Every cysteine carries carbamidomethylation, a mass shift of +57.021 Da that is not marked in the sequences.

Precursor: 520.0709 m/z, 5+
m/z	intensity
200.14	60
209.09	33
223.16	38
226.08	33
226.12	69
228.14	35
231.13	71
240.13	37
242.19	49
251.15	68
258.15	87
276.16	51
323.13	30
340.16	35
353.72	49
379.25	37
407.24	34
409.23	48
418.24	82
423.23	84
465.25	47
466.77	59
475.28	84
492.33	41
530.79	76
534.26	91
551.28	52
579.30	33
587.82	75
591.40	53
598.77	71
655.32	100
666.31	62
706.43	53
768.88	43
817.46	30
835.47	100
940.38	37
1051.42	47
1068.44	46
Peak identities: 276.16 is y2+, 423.23 is y3+, 551.28 is y4+, 666.31 is y5+, 940.38 is y7+, 1068.44 is y8+, 598.77 is y9++, 655.32 is y10++, 768.88 is y12++, 242.19 is b2+, 379.25 is b3+, 492.33 is b4+, 591.40 is b5+, 706.43 is b6+, 353.72 is b6++, 835.47 is b7+, 418.24 is b7++, 466.77 is b8++, 530.79 is b9++, 587.82 is b10++, 258.15 is y2-H2O+, 534.26 is y4-NH3+, 1051.42 is y8-NH3+, 817.46 is b7-H2O+, 409.23 is b7-H2O++, 579.30 is b10-NH3++, 200.14 is int. NL-CO, 223.16 is int. HL-CO, 226.12 is int. PQ, 228.14 is int. NL, 251.15 is int. HL, 340.16 is int. PQN, 465.25 is int. HLVD
Top candidate: LKHLVDEPQNLIKQNCDQFEK (very high)
Modified residues: only the fixed ones
Theoretical neutral mass: 2595.3115 Da
Protein: Albumin (ALB, P02769)
Position in protein: 400-420
Measured neutral mass: 2595.318 Da

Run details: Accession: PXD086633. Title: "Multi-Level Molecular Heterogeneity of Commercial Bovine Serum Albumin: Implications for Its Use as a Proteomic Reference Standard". In terms of species, the sample is from Bos taurus. Sample details: material: commercial serum albumin preparation; commercial source: VWR; extract: reduced, carbamidomethylated, trypsin digest. Digestion protease: trypsin. Spectra were acquired by HCD fragmentation; the instrument was Q Exactive.